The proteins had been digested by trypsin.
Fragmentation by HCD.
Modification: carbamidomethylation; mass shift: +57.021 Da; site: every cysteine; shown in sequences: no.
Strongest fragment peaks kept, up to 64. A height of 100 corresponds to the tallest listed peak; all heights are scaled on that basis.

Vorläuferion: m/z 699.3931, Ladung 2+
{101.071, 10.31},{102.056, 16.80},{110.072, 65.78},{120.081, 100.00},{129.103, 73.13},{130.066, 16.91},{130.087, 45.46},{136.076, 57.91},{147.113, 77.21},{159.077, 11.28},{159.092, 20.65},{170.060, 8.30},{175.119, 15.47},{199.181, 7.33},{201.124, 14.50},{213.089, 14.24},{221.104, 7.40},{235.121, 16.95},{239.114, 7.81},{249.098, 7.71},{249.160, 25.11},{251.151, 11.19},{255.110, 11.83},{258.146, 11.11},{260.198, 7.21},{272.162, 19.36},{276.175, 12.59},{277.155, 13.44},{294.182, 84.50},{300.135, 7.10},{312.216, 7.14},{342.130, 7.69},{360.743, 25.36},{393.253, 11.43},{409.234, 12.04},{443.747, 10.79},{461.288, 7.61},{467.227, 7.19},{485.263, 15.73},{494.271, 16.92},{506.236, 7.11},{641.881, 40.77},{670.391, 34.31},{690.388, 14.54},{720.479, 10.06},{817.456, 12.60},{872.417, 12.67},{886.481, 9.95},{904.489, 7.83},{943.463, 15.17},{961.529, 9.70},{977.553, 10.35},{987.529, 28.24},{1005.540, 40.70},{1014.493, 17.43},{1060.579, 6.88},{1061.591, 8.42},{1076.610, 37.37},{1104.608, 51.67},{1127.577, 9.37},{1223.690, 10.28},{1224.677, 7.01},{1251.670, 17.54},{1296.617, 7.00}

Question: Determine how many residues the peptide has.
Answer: Residues: 12.

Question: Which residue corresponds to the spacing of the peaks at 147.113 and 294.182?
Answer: Gap 147.069: phenylalanine (F), residue mass 147.068.

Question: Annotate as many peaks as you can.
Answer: {"147.11": "y1", "294.18": "y2", "393.25": "y3", "641.88": "y11(2+)", "670.39": "b6", "817.46": "b7", "409.23": "b7(2+)", "904.49": "b8", "1005.54": "b9", "1104.61": "b10", "1251.67": "b11", "129.10": "y1-H2O", "130.09": "y1-NH3", "277.16": "y2-NH3", "255.11": "b2-NH3", "886.48": "b8-H2O", "443.75": "b8-H2O(2+)", "987.53": "b9-H2O", "494.27": "b9-H2O(2+)", "1076.61": "a10", "690.39": "p-H2O(2+)", "201.12": "internal VT", "120.08": "immonium F"}

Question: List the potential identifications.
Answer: DRVTVVFSTVFK
Match confidence: 0.99

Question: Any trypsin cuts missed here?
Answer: 1 missed, following R2.

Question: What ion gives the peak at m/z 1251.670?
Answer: The signal at m/z 1251.670 is annotated b11: the first 11 residues (DRVTVVFSTVF), charge 1+.

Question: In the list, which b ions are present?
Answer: b6, b7, b8, b9, b10 and b11.

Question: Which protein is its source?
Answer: Actin-related protein 2/3 complex subunit 2 (ARPC2, O15144), residues 159 to 170.